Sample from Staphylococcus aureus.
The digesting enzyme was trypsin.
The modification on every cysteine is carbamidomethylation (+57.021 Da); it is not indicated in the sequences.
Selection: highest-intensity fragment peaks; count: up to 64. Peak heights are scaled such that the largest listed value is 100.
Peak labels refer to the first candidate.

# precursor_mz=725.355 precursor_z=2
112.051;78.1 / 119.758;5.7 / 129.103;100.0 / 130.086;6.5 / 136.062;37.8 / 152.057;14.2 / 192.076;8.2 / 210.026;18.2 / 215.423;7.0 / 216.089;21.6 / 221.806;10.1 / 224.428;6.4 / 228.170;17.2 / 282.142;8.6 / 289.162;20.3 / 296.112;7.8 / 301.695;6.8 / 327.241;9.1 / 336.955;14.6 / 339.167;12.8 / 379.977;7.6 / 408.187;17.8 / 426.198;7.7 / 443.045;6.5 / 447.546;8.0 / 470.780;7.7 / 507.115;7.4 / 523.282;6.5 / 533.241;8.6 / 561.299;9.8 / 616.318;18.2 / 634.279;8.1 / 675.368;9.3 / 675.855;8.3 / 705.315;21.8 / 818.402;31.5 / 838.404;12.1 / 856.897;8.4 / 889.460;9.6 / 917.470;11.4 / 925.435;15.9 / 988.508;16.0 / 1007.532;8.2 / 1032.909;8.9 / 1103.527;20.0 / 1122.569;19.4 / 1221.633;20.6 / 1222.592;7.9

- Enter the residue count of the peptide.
  Number of residues: 13.

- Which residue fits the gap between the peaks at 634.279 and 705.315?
  Taking the difference yields 71.036, in agreement with alanine (A), residue mass 71.037.

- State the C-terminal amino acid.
  R = arginine.

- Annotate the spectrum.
  818.402 y7; 705.315 y6; 289.162 y2; 1103.527 y10; 616.318 y11^2; 988.508 y9; 917.470 b9; 533.241 b5; 634.279 y5

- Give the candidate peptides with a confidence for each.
  SMKDAVLATEDNR 99%